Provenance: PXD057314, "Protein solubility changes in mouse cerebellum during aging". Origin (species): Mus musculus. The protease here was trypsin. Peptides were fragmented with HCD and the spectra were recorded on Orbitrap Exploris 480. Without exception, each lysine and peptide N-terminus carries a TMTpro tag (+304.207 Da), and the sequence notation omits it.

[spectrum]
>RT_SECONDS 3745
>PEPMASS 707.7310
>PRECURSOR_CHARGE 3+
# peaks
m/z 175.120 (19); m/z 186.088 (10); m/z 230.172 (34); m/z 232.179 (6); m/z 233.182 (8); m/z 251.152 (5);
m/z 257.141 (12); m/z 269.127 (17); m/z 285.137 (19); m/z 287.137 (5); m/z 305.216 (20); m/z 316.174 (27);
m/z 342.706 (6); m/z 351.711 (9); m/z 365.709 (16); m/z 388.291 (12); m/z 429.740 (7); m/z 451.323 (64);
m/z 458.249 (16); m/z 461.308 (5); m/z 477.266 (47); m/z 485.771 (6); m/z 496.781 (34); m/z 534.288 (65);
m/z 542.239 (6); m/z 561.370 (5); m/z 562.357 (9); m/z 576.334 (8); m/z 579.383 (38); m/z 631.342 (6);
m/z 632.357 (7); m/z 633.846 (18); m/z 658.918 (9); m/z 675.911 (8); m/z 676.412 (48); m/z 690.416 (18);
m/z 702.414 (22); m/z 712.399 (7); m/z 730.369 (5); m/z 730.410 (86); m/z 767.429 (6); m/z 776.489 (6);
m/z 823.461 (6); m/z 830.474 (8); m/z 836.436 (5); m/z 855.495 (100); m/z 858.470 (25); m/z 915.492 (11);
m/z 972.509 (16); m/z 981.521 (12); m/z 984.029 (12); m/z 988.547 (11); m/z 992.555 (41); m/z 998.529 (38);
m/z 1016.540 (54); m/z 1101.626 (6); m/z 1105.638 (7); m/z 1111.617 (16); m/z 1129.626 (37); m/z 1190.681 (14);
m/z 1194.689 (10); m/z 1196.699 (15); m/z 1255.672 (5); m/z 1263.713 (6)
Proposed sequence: GDGPVQGTIHFEQK - almost certain
Modifications: only the fixed ones; Formula: C82[13C]14H151N21[15N]4O28; Theoretical neutral mass: 2120.1511 Da; Precursor mass error: +9.4 ppm; Bond coverage: 11 of 13; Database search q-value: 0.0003; From protein: Superoxide dismutase [Cu-Zn] (Sod1, P08228); Position in protein: 11-24; Observed mass: 2120.171 Da
Fragment matches: 186.088 -> QG internal, 251.152 -> IH internal, 257.141 -> HF-CO internal, 269.127 -> QGT-H2O internal, 285.137 -> HF internal, 287.137 -> QGT internal, 305.216 -> cleaved tag, 451.323 -> y1+, 477.266 -> b2+, 496.781 -> y5++, 534.288 -> b3+, 542.239 -> HFEQ internal, 561.370 -> y2-H2O+, 562.357 -> y2-NH3+, 579.383 -> y2+, 631.342 -> b4+, 632.357 -> y8++, 633.846 -> b10++, 690.416 -> y3-H2O+, 702.414 -> a5+, 712.399 -> b5-H2O+, 730.410 -> b5+, 830.474 -> a6+, 855.495 -> y4+, 858.470 -> b6+, 915.492 -> b7+, 988.547 -> a8+, 992.555 -> y5+, 998.529 -> b8-H2O+, 1016.540 -> b8+, 1101.626 -> a9+, 1105.638 -> y6+, 1111.617 -> b9-H2O+, 1129.626 -> b9+, 1263.713 -> y8+